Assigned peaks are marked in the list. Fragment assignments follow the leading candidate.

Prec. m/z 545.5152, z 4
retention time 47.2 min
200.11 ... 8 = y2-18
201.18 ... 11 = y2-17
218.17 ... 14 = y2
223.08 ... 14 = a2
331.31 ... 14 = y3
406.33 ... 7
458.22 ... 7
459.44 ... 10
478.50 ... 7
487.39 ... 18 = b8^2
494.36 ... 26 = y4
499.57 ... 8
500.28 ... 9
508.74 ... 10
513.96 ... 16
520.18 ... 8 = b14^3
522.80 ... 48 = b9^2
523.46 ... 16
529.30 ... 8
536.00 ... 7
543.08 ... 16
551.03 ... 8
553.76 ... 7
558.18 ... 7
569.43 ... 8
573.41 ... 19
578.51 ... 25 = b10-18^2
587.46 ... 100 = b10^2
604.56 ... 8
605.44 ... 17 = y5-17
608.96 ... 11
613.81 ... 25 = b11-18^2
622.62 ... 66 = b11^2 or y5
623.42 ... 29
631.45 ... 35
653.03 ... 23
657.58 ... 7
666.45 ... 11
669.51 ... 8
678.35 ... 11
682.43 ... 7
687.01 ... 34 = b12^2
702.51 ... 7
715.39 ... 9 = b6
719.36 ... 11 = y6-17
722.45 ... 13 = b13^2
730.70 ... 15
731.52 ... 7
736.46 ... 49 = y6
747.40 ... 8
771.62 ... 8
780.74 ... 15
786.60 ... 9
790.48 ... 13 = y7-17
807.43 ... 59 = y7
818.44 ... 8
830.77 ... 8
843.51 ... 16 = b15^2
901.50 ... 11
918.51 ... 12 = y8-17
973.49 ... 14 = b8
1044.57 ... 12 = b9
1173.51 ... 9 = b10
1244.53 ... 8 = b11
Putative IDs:
#1 SYKHQAEEAEAQANQYLAK [confident]
Modifications: none; Elemental formula: C94H143N27O33; Cleavages seen: 11 of 18; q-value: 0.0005; Source protein: Myosin-15 isoform X1 (MYH15, A0ABM5FX89); Location: 1877-1895

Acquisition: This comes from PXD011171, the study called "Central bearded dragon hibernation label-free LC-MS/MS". Origin (species): Pogona vitticeps. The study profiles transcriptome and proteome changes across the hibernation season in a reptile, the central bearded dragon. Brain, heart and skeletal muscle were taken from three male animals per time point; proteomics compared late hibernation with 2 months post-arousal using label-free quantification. Digestion: trypsin. These spectra were measured on Orbitrap Fusion Lumos. Low-resolution MS/MS; allow 0.5 m/z on fragment masses.